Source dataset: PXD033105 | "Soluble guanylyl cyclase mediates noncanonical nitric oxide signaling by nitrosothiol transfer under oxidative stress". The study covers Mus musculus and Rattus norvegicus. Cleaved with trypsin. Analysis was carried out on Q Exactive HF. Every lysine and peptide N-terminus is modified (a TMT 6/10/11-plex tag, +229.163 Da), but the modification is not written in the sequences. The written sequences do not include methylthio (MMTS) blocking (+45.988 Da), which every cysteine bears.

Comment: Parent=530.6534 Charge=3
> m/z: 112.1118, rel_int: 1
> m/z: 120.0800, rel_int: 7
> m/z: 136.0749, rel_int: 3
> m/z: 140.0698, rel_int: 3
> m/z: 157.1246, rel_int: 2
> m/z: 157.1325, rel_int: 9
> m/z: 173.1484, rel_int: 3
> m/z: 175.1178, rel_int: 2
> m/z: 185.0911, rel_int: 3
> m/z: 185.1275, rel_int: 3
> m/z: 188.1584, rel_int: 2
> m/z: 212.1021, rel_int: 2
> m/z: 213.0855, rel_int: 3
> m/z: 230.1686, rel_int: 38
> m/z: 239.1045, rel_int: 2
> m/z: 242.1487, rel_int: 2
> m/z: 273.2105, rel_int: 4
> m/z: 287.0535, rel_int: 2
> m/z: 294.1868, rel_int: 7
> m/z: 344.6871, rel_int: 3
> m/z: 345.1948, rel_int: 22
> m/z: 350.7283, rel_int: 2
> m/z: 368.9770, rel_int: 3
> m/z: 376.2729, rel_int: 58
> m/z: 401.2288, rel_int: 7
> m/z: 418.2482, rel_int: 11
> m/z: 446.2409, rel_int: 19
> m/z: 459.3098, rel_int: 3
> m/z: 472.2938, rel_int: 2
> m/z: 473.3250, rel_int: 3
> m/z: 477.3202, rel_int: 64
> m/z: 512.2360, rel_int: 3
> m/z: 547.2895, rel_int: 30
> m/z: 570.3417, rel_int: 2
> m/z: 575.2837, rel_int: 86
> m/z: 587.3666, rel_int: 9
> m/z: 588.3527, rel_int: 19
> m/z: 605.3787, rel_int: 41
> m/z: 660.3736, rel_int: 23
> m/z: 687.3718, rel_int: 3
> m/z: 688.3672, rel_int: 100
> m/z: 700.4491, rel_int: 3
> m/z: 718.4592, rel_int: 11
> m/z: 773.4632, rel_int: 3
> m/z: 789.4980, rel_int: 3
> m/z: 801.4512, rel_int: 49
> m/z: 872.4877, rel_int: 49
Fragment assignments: 376.27 (y1); 477.32 (y2); 605.38 (y3); 718.46 (y4); 789.50 (y5); 345.19 (b1); 446.24 (b2); 575.28 (b3); 688.37 (b4); 801.45 (b5); 872.49 (b6); 459.31 (y2-H2O); 587.37 (y3-H2O); 588.35 (y3-NH3); 294.19 (y3-H2O++); 700.45 (y4-H2O); 350.73 (y4-H2O++); 418.25 (a2); 547.29 (a3); 660.37 (a4); 157.13 (int(LA-CO)); 185.13 (int(LA)); 242.15 (int(LQ)); 230.17 (cleaved tag)
Ranking: {"DTELLALQTK": "almost certain"}
PTMs: only the fixed ones
Calculated monoisotopic mass: 1588.9442 Da
Precursor error: -3.6 ppm
Share of listed intensity explained: 91%
Bonds covered: 9 of 9
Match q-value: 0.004
Neutral mass: 1588.938 Da
Residues the ladder does not order: none